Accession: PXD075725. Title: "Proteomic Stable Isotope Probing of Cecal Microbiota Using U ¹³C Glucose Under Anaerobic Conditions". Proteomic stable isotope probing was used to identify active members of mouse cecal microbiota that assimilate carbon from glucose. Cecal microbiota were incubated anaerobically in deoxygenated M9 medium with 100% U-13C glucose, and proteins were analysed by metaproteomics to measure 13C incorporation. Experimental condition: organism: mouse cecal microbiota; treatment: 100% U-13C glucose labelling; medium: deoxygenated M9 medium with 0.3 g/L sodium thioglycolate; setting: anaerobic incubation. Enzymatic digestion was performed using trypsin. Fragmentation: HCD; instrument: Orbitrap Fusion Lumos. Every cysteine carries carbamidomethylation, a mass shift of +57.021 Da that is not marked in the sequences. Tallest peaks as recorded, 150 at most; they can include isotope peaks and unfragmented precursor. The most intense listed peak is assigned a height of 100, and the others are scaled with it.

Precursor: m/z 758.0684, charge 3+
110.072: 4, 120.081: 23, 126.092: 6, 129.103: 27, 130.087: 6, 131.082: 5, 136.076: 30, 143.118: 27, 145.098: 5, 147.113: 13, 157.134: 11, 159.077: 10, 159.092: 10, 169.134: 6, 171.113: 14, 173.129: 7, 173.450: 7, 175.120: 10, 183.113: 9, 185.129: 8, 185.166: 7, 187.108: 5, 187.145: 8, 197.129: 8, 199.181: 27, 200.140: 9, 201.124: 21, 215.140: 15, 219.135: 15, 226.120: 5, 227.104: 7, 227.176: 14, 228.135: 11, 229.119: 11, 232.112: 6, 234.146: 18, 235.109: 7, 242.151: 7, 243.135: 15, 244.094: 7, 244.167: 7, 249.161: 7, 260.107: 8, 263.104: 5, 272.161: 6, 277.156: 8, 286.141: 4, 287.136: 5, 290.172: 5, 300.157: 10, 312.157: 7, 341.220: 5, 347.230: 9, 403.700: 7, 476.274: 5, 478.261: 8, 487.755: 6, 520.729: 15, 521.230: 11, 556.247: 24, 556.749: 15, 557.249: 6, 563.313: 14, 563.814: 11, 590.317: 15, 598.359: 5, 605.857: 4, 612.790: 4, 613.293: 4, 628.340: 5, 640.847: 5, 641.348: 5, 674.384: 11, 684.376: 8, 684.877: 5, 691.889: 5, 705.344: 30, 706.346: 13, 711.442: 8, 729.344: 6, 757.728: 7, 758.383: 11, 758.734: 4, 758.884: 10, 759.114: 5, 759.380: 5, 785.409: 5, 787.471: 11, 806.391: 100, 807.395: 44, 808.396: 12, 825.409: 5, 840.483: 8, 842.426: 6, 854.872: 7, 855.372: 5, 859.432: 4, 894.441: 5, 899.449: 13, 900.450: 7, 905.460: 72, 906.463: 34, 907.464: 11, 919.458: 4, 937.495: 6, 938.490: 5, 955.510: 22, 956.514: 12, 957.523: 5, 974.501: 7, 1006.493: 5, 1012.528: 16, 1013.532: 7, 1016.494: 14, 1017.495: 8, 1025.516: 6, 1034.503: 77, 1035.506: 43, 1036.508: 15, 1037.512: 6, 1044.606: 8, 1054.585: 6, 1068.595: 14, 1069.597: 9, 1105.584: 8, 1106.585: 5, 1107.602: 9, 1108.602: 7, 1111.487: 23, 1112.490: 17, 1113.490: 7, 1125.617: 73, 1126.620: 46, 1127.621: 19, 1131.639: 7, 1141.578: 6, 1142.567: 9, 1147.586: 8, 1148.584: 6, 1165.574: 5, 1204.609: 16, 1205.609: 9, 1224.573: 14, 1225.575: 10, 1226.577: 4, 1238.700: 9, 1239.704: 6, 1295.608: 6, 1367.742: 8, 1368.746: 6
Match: LINKEIEDLGIEVTDNELSK, probability 99%
Modifications: none | Theoretical neutral mass: 2271.1846 Da | Mass error: -0.5 ppm | Explained intensity: 62% | Order not shown by the fragments: K4-E5
Fragment matches: 147.113 [y1] | 234.146 [y2] | 347.230 [y3] | 476.274 [y4] | 590.317 [y5] | 705.344 [y6] | 806.391 [y7] | 403.700 [y7^2+] | 905.460 [y8] | 1034.503 [y9] | 1147.586 [y10] | 1204.609 [y11] | 227.176 [b2] | 341.220 [b3] | 598.359 [b5] | 711.442 [b6] | 840.483 [b7] | 955.510 [b8] | 478.261 [b8^2+] | 1068.595 [b9] | 1125.617 [b10] | 563.313 [b10^2+] | 1238.700 [b11] | 1367.742 [b12] | 684.376 [b12^2+] | 129.103 [y1-H2O] | 130.087 [y1-NH3] | 1016.494 [y9-H2O] | 937.495 [b8-H2O] | 1107.602 [b10-H2O] | 199.181 [a2] | 143.118 [internal LG-CO] | 171.113 [internal LG] | 173.129 [internal VT-CO] | 183.113 [internal VT-H2O] | 200.140 [internal IN-CO] | 201.124 [internal VT] | 215.140 [internal EI-CO] | 228.135 [internal IN] | 229.119 [internal DL] | 243.135 [internal EI] | 244.094 [internal NE] | 286.141 [internal DLG] | 300.157 [internal GIE] | 563.814 [b10^2+ isotope] | 684.877 [b12^2+ isotope] | 706.346 [y6 isotope] | 807.395 [y7 isotope] | 808.396 [y7 2nd isotope] | 906.463 [y8 isotope] | 907.464 [y8 2nd isotope] | 956.514 [b8 isotope] | 957.523 [b8 2nd isotope] | 1017.495 [y9-H2O isotope] | 1035.506 [y9 isotope] | 1036.508 [y9 2nd isotope] | 1037.512 [y9 3rd isotope] | 1069.597 [b9 isotope] | 1108.602 [b10-H2O isotope] | 1126.620 [b10 isotope] | 1127.621 [b10 2nd isotope] | 1148.584 [y10 isotope] | 1205.609 [y11 isotope] | 1239.704 [b11 isotope] | 1368.746 [b12 isotope]